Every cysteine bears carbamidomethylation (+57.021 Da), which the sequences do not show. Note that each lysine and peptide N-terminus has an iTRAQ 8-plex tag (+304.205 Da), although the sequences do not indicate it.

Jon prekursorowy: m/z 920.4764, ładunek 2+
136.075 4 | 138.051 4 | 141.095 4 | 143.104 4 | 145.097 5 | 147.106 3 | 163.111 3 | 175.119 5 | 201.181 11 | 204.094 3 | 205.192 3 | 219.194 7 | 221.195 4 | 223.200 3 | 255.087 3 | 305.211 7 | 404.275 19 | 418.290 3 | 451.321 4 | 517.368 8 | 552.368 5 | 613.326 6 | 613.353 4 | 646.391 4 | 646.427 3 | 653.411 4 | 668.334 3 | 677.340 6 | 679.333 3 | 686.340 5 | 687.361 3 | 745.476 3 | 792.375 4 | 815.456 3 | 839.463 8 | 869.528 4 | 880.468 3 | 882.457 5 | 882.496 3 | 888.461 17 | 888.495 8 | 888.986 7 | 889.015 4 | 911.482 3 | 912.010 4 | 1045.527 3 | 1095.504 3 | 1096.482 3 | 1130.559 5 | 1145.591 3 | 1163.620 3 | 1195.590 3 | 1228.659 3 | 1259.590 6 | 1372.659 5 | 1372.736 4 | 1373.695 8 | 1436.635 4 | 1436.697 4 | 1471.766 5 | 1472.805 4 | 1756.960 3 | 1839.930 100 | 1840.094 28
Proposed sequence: VLEVSSEDAVNM(ox)AR
Probability: 90%
Precursor mass error: +1.7 ppm; Share of listed intensity explained: 16%; Bonds covered: 6 of 13; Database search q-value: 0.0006
Interpreted peaks: y1 = 175.119, cleaved tag = 305.211, b1 = 404.275, b2 = 517.368, y6 = 677.340, b4 = 745.476, y7 = 792.375, prec-H2O 2+ = 911.482, b8-H2O = 1145.591, b8 = 1163.620, y12-CH4SO = 1259.590, y13 = 1436.697

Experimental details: Organism of origin: Arachis hypogaea. Sample details: run type: fraction series; material: shell; extract: high-pH reversed-phase peptide fraction; itraq channels: mixed treatment conditions. Proteins were digested with trypsin. For these measurements the instrument was TripleTOF 5600.